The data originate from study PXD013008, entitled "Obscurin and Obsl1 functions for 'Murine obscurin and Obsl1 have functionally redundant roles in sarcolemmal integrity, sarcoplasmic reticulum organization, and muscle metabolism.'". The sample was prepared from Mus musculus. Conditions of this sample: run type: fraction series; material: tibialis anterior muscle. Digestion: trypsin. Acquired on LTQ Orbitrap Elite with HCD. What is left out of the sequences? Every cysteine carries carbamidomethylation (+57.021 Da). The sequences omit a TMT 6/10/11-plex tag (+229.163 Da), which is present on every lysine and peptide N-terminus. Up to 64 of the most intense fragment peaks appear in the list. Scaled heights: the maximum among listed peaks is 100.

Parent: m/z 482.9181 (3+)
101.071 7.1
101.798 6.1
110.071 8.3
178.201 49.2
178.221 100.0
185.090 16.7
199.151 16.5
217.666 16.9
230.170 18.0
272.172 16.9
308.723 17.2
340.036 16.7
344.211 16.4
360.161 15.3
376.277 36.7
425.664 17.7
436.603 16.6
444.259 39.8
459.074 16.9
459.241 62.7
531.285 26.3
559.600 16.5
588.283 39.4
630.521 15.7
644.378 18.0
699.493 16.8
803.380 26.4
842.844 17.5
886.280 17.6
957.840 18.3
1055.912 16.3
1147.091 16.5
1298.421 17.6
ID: NDESQLSPATR
Conf.: very strong
Matched intensity: 33%
Protein: Plectin (Plec, Q9QXS1)
Species: Mus musculus
Precursor neutral mass: 1445.732 Da
Stretches of unproven order: S4-Q5, P8-R11
Fragment matches: 444.259 is y4; 531.285 is y5; 644.378 is y6; 344.211 is b1; 459.241 is b2; 588.283 is b3; 803.380 is b5; 101.071 is imm Q; 230.170 is whole tag